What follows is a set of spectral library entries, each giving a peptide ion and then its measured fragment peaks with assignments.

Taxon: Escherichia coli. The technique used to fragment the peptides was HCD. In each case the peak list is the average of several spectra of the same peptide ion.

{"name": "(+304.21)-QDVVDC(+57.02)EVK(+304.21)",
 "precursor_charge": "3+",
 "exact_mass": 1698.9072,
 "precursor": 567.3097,
 "mzs": [101.072, 102.056, 110.072, 129.103, 133.044, 133.061, 139.087, 141.094, 141.103, 143.102, 143.110, 145.101, 145.111, 147.109, 149.117, 153.109, 157.098, 159.104, 160.089, 161.112, 162.095, 163.099, 163.112, 165.118, 166.102, 175.120, 187.109, 199.072, 201.184, 203.185, 205.191, 215.104, 215.122, 219.195, 221.195, 223.202, 233.132, 259.095, 261.101, 274.652, 276.066, 290.082, 305.211, 316.153, 323.221, 324.188, 376.247, 405.109, 433.270, 451.318, 452.328, 468.275, 547.297, 548.298, 550.386, 619.371, 647.368, 669.424, 679.428, 746.437, 832.488, 861.464, 930.484, 954.486],
 "intensities": [9, 23, 58, 7, 21, 20, 14, 12, 13, 19, 8, 26, 13, 19, 14, 16, 9, 8, 8, 11, 8, 26, 14, 11, 34, 11, 11, 9, 73, 20, 23, 10, 6, 57, 16, 18, 7, 27, 16, 8, 11, 10, 26, 25, 16, 7, 8, 6, 29, 98, 14, 11, 6, 100, 35, 8, 59, 7, 9, 19, 18, 19, 7, 6],
 "annotation": ["imm. Q", "imm. E", "", "", "imm. C(cam)", "", "", "", "", "", "", "", "", "", "", "", "", "", "", "", "", "", "", "", "", "", "", "", "", "", "", "", "", "", "", "", "", "", "", "", "", "", "intact tag", "", "", "", "", "internal DC(+57.02)E", "b1+", "y1+", "y1+ 13C", "", "", "b2+", "y2+", "a3+", "b3+", "", "y3+", "b4+", "", "b5+", "", "y5+"]}
Certainty: almost certain

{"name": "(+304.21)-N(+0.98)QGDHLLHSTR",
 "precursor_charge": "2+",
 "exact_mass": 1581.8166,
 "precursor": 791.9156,
 "mzs": [107.719, 110.072, 126.693, 139.088, 141.094, 141.104, 143.102, 145.101, 147.109, 149.118, 150.536, 157.099, 159.105, 160.089, 161.112, 163.099, 163.112, 165.119, 166.103, 175.121, 201.185, 203.185, 205.192, 219.195, 221.195, 251.151, 270.157, 305.212, 323.222, 338.476, 363.199, 406.260, 420.239, 434.255, 496.011, 500.263, 582.303, 613.344, 639.823, 720.341, 728.358, 783.399, 857.407, 863.489, 949.470, 950.467, 957.963, 986.468, 1036.994, 1146.570, 1163.599, 1261.592, 1278.620, 1423.453],
 "intensities": [5, 25, 5, 8, 11, 8, 24, 23, 20, 21, 5, 6, 6, 7, 5, 26, 8, 19, 32, 30, 50, 18, 21, 33, 8, 6, 6, 20, 21, 5, 9, 5, 100, 9, 5, 19, 35, 16, 9, 8, 6, 8, 10, 58, 6, 8, 6, 20, 9, 10, 68, 20, 60, 6],
 "annotation": ["", "imm. H", "", "", "", "", "", "", "", "", "", "", "", "", "", "", "", "", "", "y1+", "", "", "", "", "", "", "", "intact tag", "", "", "y3+", "", "b1+", "", "", "y4+", "y10++", "y5+", "", "b4+", "", "p-NH3++", "b5+", "y7+", "", "", "", "", "", "y10-NH3+", "y10+", "", "", ""]}
Certainty: almost certain

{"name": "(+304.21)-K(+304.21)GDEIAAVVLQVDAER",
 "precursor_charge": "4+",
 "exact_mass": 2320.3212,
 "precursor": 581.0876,
 "mzs": [101.072, 102.055, 136.076, 141.093, 141.103, 143.101, 143.119, 145.100, 145.110, 147.109, 149.117, 153.109, 158.081, 158.093, 159.077, 160.088, 161.111, 162.095, 163.098, 163.111, 165.118, 166.102, 175.119, 183.113, 185.165, 201.184, 203.185, 205.191, 219.193, 221.195, 223.202, 242.150, 259.093, 287.134, 305.211, 351.090, 369.255, 375.200, 418.295, 434.253, 451.314, 454.783, 455.283, 490.228, 491.224, 517.365, 519.805, 548.362, 562.350, 576.346, 589.296, 611.364, 611.865, 633.381, 646.882, 647.384, 696.917, 700.328, 717.356, 733.384, 746.448, 772.442, 830.441, 929.503],
 "intensities": [11, 8, 5, 3, 3, 6, 3, 8, 5, 7, 4, 3, 4, 2, 3, 10, 3, 4, 15, 3, 4, 33, 34, 3, 3, 21, 4, 6, 21, 4, 6, 7, 3, 3, 12, 3, 3, 28, 17, 2, 23, 3, 26, 21, 3, 8, 55, 3, 10, 30, 28, 3, 66, 6, 11, 100, 32, 10, 29, 12, 6, 7, 23, 8],
 "annotation": ["imm. Q", "imm. E", "", "", "", "", "", "", "", "", "", "", "", "y1-NH3+", "", "", "", "", "", "", "", "", "y1+", "", "", "", "", "", "", "", "", "internal LQ", "", "y2-NH3+", "intact tag", "", "b1++", "y3+", "", "", "", "", "b3++", "y4+", "y4+ 13C", "", "b4++", "", "", "b5++", "y5+", "", "b6++", "y12-H2O++", "", "b7++", "b8++", "y6-NH3+", "y6+", "", "b9++", "", "y7+", "y8+"]}
Certainty: almost certain

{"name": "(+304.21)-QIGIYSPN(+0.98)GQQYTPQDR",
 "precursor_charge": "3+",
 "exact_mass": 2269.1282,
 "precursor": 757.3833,
 "mzs": [101.072, 110.072, 133.044, 136.076, 139.087, 141.093, 141.103, 143.100, 145.100, 145.110, 147.109, 149.117, 155.082, 157.098, 158.081, 160.088, 161.111, 162.095, 163.098, 163.112, 165.118, 166.102, 175.120, 201.184, 205.191, 213.087, 219.194, 223.202, 226.119, 259.093, 270.109, 287.136, 290.146, 299.063, 302.191, 305.210, 323.221, 359.029, 398.167, 405.274, 415.195, 433.269, 451.316, 498.231, 515.259, 526.227, 546.354, 572.280, 603.375, 616.307, 652.798, 688.464, 711.326, 716.460, 779.370, 858.402, 879.525, 890.405, 907.429, 948.542, 966.554, 1092.508, 1207.533, 1304.588],
 "intensities": [25, 19, 26, 100, 9, 8, 7, 12, 12, 7, 11, 7, 65, 11, 11, 21, 10, 17, 38, 9, 11, 77, 73, 24, 12, 24, 22, 8, 13, 8, 12, 14, 7, 21, 10, 18, 14, 12, 18, 8, 8, 92, 17, 18, 82, 8, 31, 8, 80, 39, 22, 16, 18, 65, 46, 18, 30, 8, 26, 13, 25, 19, 16, 17],
 "annotation": ["imm. Q", "", "", "imm. Y", "", "", "", "", "", "", "", "", "", "", "", "", "", "", "", "", "", "", "y1+", "", "", "internal PN(+0.98)", "", "", "internal PQ", "", "internal PN(+0.98)G", "", "y2+", "", "", "intact tag", "", "", "internal PN(+0.98)GQ", "a1+", "", "b1+", "", "y4-NH3+", "y4+", "internal PN(+0.98)GQQ", "b2+", "", "b3+", "y5+", "y11++", "a4+", "", "b4+", "y6+", "", "b5+", "y7-NH3+", "y7+", "b6-H2O+", "b6+", "y9+", "y10+", "y11+"]}
Certainty: almost certain

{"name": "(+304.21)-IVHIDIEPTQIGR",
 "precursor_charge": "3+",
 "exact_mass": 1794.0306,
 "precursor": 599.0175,
 "mzs": [101.072, 102.056, 110.072, 127.087, 136.077, 139.087, 141.094, 141.103, 143.101, 143.111, 145.101, 147.109, 149.117, 153.110, 157.098, 158.083, 158.094, 160.089, 161.112, 162.096, 163.112, 165.119, 166.103, 175.120, 199.109, 201.125, 201.184, 203.185, 205.191, 217.083, 219.195, 221.196, 223.157, 223.202, 226.120, 229.120, 232.142, 259.094, 305.211, 309.157, 323.223, 327.168, 327.716, 366.180, 388.249, 390.302, 395.152, 418.297, 440.287, 441.773, 451.319, 489.375, 503.286, 508.341, 517.366, 535.304, 574.332, 626.431, 654.444, 671.388, 800.433, 913.515, 1028.545, 1141.629],
 "intensities": [5, 6, 100, 2, 7, 5, 3, 5, 5, 3, 11, 7, 5, 4, 3, 3, 3, 5, 3, 9, 6, 4, 11, 9, 3, 5, 15, 5, 6, 3, 12, 3, 4, 3, 2, 3, 3, 5, 12, 4, 5, 6, 23, 4, 2, 4, 3, 37, 3, 25, 9, 3, 3, 8, 36, 7, 3, 3, 4, 25, 6, 8, 14, 5],
 "annotation": ["imm. Q", "imm. E", "imm. H", "", "", "", "", "", "", "", "", "", "", "", "", "", "y1-NH3+", "", "", "", "", "", "", "y1+", "internal PT", "internal ID-CO", "", "", "", "", "", "", "", "", "", "internal ID", "y2+", "", "intact tag", "internal PTQ-H2O", "", "internal PTQ", "b3++", "internal HID", "", "a1+", "", "b1+", "", "b5++", "", "a2+", "", "", "b2+", "", "y5+", "a3+", "", "y6+", "y7+", "y8+", "y9+", "y10+"]}
Certainty: almost certain